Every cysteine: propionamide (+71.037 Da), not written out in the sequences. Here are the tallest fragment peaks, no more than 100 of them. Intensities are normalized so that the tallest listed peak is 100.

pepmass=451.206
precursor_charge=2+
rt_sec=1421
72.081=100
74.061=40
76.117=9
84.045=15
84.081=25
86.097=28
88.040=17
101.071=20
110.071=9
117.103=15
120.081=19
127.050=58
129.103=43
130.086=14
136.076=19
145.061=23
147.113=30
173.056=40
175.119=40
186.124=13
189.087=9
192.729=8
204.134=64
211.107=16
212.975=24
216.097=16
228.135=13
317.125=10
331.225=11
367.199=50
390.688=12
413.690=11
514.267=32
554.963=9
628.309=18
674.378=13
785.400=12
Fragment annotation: 147.113 -> y1; 204.134 -> y2; 367.199 -> y3; 514.267 -> y4; 628.309 -> y5; 173.056 -> b2; 129.103 -> y1-H2O; 130.086 -> y1-NH3; 186.124 -> y2-H2O; 413.690 -> y7-H2O++; 145.061 -> a2; 74.061 -> imm. T; 84.081 -> imm. K-NH3; 88.040 -> imm. D; 120.081 -> imm. F; 136.076 -> imm. Y
Potential peptides:
  GDTNFYGK 0.99
Mods: none
Molecular formula: C40H56N10O14
Intensity explained: 51%
Cleavages seen: 6 of 7
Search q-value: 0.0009
Protein: Methylmalonate-semialdehyde/malonate-semialdehyde dehydrogenase [acylating], mitochondrial (ALDH6A1, Q07536)
Taxon: Bos taurus
Precursor neutral mass: 900.397 Da
Order taken from the database: G1-D2

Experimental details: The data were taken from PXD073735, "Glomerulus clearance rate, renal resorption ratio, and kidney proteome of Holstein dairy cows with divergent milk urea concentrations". Sample species: Bos taurus. Sample details: strain: German Holstein; material: kidney cortex and medulla; medium: total mixed ration, 15% crude protein. The digestion used trypsin. MS used: Q Exactive HF.